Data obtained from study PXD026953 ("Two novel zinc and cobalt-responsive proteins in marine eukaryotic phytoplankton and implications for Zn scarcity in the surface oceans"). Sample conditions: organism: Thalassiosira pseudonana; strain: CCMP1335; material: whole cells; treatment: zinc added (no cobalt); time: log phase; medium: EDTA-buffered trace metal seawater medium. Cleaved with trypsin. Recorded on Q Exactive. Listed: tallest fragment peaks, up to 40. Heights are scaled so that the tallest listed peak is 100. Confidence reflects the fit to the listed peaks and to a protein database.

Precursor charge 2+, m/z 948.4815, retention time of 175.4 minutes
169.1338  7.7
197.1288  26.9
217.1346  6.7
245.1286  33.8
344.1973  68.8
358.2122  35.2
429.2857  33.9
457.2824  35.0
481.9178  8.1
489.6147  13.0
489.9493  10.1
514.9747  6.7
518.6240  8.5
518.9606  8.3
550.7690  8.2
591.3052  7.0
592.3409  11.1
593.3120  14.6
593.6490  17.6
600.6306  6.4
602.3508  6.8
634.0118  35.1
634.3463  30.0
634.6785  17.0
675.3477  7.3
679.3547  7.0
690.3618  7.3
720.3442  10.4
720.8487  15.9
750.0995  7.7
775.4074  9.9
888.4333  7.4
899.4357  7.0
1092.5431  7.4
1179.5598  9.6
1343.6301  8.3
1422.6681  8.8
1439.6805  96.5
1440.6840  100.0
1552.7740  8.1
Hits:
  VPFIPYSGFNGDNLVEK (90%)
Mods: none; Chemical formula: C89H130N20O26; Share of listed intensity explained: 60%; Bonds covered: 6 of 16; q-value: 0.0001; Observed mass: 1894.948 Da; Residues the ladder does not order: V1-P2, P5-S7, G8-F9, N10-D12, N13-K17
Peak identities: 169.13: a2, 197.13: b2, 344.20: b3, 358.21: int. PFI, 429.29: a4, 457.28: b4, 602.35: y5, 720.34: y13²⁺, 720.85: y13²⁺+i, 888.43: y8, 1092.54: y10, 1422.67: y13-NH3, 1439.68: y13, 1440.68: y13+i, 1552.77: y14